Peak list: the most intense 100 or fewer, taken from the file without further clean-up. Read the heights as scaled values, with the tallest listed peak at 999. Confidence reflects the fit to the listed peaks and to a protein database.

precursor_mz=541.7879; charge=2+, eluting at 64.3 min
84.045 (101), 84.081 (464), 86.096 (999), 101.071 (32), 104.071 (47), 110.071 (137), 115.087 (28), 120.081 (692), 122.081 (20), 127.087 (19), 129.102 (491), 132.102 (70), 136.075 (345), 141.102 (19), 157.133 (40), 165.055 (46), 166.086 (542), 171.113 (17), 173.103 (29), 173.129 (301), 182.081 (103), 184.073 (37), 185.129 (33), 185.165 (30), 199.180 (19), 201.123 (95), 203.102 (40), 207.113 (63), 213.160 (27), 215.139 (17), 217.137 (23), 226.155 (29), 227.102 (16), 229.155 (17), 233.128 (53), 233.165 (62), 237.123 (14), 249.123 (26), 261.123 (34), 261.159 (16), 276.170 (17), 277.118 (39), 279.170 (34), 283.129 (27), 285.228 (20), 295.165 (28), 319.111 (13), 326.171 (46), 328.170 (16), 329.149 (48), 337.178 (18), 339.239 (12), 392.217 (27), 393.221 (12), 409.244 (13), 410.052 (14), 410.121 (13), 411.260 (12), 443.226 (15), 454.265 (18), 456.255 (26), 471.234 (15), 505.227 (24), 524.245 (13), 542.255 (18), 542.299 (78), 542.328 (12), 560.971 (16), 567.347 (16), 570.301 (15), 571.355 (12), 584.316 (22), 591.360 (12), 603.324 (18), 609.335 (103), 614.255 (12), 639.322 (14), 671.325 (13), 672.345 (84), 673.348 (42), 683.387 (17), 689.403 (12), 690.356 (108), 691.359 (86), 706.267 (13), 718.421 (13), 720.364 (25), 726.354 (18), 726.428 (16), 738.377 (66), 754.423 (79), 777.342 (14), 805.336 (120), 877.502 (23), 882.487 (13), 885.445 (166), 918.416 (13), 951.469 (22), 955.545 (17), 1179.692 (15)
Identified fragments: L/I immonium = 86.10; H immonium = 110.07; F immonium = 120.08; Y immonium = 136.08; int AL-CO = 157.13; y1 = 166.09; int VA = 171.11; int AL = 185.13; int LV-CO = 185.17; int LV = 213.16; y2 = 329.15; b4 = 471.23; b5 = 584.32; b6 = 683.39; a7 = 726.43; b7 = 754.42
Interpretation: YVHALVAYF
Confidence in the match: highly likely, 90%
Molecular formula: C55H75N11O12
Monoisotopic mass: 1081.5597 Da
Precursor error: +1.5 ppm
Intensity explained: 43%
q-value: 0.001
Protein: Protein arginine N-methyltransferase 1 (PRMT1, Q99873)
Protein positions: 280-288
Species: Homo sapiens
Measured neutral mass: 1081.561 Da
Residues whose order the peaks leave open: Y1-A4

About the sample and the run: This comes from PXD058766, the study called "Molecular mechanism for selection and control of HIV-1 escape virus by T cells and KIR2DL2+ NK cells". The study covers Homo sapiens and Human immunodeficiency virus 1. Recorded for this sample: strain: CD4.221-C*12:02; material: B lymphoblastoid cells; treatment: HIV-1 NL4-3 PolV472A infection; genotype: virus Pol V472A mutant; time: 3 days post infection; extract: HLA class I peptides (W6/32 immunoprecipitation); fraction: even fraction pool. Measurement was carried out with no protease digestion. Spectra from Q Exactive HF.